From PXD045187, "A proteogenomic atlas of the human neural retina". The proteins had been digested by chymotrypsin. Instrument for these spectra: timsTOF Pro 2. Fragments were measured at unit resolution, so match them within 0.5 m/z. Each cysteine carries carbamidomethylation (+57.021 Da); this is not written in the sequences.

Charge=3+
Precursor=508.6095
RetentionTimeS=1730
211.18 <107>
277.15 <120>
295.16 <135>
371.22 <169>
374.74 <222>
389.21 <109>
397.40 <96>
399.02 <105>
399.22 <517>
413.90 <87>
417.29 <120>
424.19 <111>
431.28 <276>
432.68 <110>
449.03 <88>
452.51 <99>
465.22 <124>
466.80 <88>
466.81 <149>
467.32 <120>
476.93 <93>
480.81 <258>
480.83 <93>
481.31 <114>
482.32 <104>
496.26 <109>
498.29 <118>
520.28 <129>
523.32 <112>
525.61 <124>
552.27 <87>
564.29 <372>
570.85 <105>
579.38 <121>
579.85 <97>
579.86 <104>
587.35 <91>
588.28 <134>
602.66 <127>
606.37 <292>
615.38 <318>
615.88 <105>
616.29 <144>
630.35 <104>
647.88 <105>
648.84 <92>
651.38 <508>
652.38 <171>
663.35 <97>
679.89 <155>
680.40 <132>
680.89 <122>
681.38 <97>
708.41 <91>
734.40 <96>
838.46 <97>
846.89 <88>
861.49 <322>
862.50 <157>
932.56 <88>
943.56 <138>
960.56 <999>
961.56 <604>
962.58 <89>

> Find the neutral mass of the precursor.
M = (m/z − 1.00728) × 3 = 1522.807 Da.

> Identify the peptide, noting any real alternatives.
GKHGGTIPIVPTAEF
Confidence: firm, 99%

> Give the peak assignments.
277.15 y2-H2O, 295.16 y2, 374.74 b8++, 431.28 b9++, 467.32 y4, 480.81 b10++, 520.28 b6-H2O or b11-H2O++, 564.29 y5, 579.86 b12++, 615.38 b13++, 651.38 b7, 652.38 b7 13C, 663.35 y6, 679.89 b14++, 734.40 y14++, 861.49 b9, 862.50 b9 13C, 960.56 b10, 961.56 b10 13C

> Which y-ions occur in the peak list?
y2, y4, y5, y6 and y14.

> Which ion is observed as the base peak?
The ion observed at m/z 960.56 is b10. It represents the first 10 residues (GKHGGTIPIV), charge 1+.

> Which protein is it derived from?
Glutamate dehydrogenase 2, mitochondrial (GLUD2, P49448), residues 479 to 493; the same sequence is also encoded elsewhere (other genes: 1).